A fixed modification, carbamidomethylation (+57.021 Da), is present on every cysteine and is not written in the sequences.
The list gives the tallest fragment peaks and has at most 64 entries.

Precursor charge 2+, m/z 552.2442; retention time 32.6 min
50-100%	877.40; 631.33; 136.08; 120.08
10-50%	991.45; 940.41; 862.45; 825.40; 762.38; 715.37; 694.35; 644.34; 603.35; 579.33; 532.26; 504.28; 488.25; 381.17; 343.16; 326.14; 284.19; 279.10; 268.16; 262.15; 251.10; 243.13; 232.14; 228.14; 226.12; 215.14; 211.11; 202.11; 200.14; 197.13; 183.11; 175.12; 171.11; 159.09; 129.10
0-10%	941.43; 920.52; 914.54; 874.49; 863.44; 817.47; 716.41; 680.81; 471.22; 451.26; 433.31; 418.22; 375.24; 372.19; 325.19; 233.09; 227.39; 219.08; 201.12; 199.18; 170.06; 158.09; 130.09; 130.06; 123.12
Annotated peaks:
136.08,immonium Y
158.09,y_1-NH3
175.12,y_1
251.10,a_2
279.10,b_2
451.26,y_3
579.33,y_4
694.35,y_5
825.40,y_6
940.41,y_7
Top hit: YDMDQYIR (confident)
Calculated monoisotopic mass: 1102.4753 Da
Precursor mass error: -1.4 ppm
Matched intensity: 21%
Bonds covered: 6 of 7
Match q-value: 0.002
Taxon: Saccharomyces cerevisiae
Observed mass: 1102.474 Da
Residues the ladder does not order: Y6-I7

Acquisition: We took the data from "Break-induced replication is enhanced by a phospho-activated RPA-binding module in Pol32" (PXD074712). The study covers Escherichia coli and Saccharomyces cerevisiae. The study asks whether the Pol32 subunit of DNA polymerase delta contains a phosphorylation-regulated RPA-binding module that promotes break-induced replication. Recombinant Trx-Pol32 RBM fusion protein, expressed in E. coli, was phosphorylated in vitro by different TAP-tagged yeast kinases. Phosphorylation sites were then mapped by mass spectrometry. The sample: material: recombinant Trx-Pol32 RBM (aa 248-264) fusion protein expressed in E. coli; treatment: in vitro kinase reaction with TAP-tagged Cka2. Proteins were subjected to digestion with trypsin. For these measurements the instrument was Orbitrap Exploris 480 and fragmentation was done by HCD.